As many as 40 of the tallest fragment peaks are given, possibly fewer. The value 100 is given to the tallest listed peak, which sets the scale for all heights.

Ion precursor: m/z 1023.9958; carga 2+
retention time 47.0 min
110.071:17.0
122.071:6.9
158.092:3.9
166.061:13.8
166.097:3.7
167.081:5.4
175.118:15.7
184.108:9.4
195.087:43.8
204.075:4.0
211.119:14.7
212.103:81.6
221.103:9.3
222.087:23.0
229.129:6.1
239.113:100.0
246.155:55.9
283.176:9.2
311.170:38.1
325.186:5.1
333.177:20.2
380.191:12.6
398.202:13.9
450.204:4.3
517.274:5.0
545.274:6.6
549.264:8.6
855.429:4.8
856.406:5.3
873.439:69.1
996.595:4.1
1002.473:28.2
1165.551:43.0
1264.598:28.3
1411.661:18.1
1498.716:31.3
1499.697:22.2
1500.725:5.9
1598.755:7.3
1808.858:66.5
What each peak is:
y(1)+ 175.118
y(2)+ 246.155
y(5)+ 549.264
y(8)+ 873.439
y(9)+ 1002.473
y(10)+ 1165.551
y(11)+ 1264.598
y(12)+ 1411.661
y(15)++ 856.406
y(16)+ 1808.858
b(2)+ 239.113
b(4)+ 450.204
b(13)+ 1498.716
y(1)-NH3+ 158.092
y(2)-NH3+ 229.129
y(8)-H2O+ 855.429
b(2)-H2O+ 221.103
a(2)+ 211.119
PN-CO internal 184.108
PN internal 212.103
PNV internal 311.170
PVQ internal 325.186
PNVS internal 398.202
imm. H 110.071
Potential peptides:
1) THPNVSFVYEPVQSTDAR (confidence 0.99)
Precursor error: -1.8 ppm; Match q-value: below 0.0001; Source protein: Maltodextrin-binding protein (HMPREF9195_02129, A0AA87NKD9); Precursor neutral mass: 2045.977 Da

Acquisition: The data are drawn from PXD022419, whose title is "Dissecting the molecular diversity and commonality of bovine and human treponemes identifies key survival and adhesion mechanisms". The sample: material: cell pellet. Cleavage enzyme: trypsin. The measurements were made on Q Exactive.